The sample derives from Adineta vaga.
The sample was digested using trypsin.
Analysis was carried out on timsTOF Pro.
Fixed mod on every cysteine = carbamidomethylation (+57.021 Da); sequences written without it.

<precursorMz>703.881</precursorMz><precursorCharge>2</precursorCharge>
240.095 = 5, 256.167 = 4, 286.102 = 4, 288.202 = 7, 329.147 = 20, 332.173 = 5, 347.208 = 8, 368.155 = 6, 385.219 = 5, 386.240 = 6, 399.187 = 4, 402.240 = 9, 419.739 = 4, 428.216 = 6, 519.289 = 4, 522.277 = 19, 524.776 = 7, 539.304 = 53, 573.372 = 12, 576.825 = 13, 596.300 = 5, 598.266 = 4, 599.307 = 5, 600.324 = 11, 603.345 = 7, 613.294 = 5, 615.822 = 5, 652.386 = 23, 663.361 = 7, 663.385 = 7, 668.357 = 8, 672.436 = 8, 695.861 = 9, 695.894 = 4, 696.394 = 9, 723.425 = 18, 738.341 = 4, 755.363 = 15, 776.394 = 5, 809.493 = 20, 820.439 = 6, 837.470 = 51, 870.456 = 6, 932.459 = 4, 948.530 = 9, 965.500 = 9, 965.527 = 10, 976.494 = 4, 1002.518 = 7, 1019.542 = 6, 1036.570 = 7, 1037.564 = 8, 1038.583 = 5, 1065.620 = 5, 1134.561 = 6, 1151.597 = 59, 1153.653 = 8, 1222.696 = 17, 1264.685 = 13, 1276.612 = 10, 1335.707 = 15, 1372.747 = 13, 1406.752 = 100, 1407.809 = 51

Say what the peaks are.
288.202 is y2 +LR, 402.240 is y3 +N, 539.304 is y4 +H, 652.386 is y5 +L, 723.425 is y6 +A, 837.470 is y7 +N, 965.527 is y8 +Q, 1036.570 is y9 +A, 1151.597 is y10 +D, 1264.685 is y11 +L, 1335.707 is y12 +A, 668.357 is y12^2, 256.167 is b3 +AAL, 755.363 is b8, 385.219 is y3-NH3, 522.277 is y4-NH3, 820.439 is y7-NH3, 1019.542 is y9-NH3, 1134.561 is y10-NH3, 738.341 is b8-NH3, 1406.752 is precursor, 428.216 is internal-LDAQ

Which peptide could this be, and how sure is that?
{"AALDAQNALHNLR": 0.99}

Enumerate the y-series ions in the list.
y2, y3, y4, y5, y6, y7, y8, y9, y10, y11 and y12.

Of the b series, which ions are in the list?
b3 and b8.

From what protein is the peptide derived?
RRM domain-containing protein (EDS130_LOCUS7108, A0A813VQI2, Adineta ricciae), residues 87 to 99; it is shared, with other genes numbering 8.

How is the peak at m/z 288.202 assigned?
The identity of the m/z 288.202 peak is y2: the last 2 residues (LR), charge 1+.